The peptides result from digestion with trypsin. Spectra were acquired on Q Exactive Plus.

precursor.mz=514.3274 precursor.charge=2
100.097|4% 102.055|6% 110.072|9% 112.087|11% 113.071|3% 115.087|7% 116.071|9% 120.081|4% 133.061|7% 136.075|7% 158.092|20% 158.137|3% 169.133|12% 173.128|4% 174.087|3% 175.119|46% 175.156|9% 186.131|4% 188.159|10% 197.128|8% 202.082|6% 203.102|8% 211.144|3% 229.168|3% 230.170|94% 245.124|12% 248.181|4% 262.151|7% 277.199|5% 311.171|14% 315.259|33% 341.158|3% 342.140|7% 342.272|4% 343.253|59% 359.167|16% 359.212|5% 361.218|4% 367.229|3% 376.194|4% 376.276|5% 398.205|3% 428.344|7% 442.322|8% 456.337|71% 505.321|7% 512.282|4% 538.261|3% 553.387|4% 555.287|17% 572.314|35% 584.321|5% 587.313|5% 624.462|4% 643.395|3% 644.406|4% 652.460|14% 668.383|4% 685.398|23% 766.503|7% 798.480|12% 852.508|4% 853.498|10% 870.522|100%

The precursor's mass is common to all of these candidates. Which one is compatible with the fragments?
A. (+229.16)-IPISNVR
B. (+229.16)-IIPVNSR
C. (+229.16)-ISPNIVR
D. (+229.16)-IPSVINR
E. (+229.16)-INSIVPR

Option B.

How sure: firm
Assigned peaks: 175.119 y1 | 262.151 y2 | 376.194 y3 | 572.314 y5 | 685.398 y6 | 343.253 b1 | 456.337 b2 | 553.387 b3 | 652.460 b4 | 766.503 b5 | 158.092 y1-NH3 | 245.124 y2-NH3 | 359.167 y3-NH3 | 555.287 y5-NH3 | 315.259 a1 | 428.344 a2 | 624.462 a4 | 505.321 prec-H2O²⁺ | 169.133 int PV-CO | 174.087 int NS-CO | 197.128 int PV | 202.082 int NS | 211.144 int IP | 311.171 int PVN | 398.205 int PVNS | 112.087 R-NH3 immonium | 230.170 cleaved tag